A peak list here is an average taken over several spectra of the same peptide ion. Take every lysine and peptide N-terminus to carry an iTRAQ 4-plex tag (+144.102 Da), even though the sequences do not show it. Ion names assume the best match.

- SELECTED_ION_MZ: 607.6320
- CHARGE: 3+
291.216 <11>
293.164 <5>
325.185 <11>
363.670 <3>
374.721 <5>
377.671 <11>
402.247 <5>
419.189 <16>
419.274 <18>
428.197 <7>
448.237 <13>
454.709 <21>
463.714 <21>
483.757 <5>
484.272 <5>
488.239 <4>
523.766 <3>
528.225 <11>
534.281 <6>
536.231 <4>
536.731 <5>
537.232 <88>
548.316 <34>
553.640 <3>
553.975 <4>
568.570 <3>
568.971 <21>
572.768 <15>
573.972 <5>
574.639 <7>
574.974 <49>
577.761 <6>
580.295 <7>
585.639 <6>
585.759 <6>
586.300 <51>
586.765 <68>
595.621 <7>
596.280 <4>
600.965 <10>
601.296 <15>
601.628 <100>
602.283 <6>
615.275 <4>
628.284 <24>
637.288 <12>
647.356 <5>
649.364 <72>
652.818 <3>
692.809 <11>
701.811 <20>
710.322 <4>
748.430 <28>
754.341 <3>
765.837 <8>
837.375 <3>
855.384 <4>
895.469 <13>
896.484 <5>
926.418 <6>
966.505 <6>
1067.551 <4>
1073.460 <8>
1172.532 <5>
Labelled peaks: y1+ at 291.216; b4-H3PO4++ at 293.164; y4++ at 325.185; y5++ at 374.721; b5++ at 377.671; y2-NH3+ at 402.247; b6-H2O++ at 419.189; y2+ at 419.274; b6++ at 428.197; y6++ at 448.237; b7-H2O++ at 454.709; b7++ at 463.714; y7++ at 483.757; b3-H3PO4+ at 484.272; b8-H3PO4++ at 488.239; b8-H2O++ at 528.225; y8++ at 534.281; b8++ at 537.232; y3+ at 548.316; p-H3PO4+++ at 574.974; b9-H2O++ at 577.761; p-CH4SO+++ at 586.300; b9++ at 586.765; p-H2O+++ at 601.628; b10-H2O++ at 628.284; b10++ at 637.288; y4+ at 649.364; b11-H3PO4++ at 652.818; b11-H2O++ at 692.809; b11++ at 701.811; y5+ at 748.430; b5+ at 754.341; b12++ at 765.837; b6-H2O+ at 837.375; b6+ at 855.384; y6+ at 895.469; y6+ isotope at 896.484; b7+ at 926.418; y7+ at 966.505; y8+ at 1067.551; b8+ at 1073.460; b9+ at 1172.532
Potential peptides:
  RNS(ph)TATAM(ox)VTEQK: likely
  RNST(ph)ATAM(ox)VTEQK: long shot

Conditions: Sample from Mus musculus. Fragmentation used: HCD.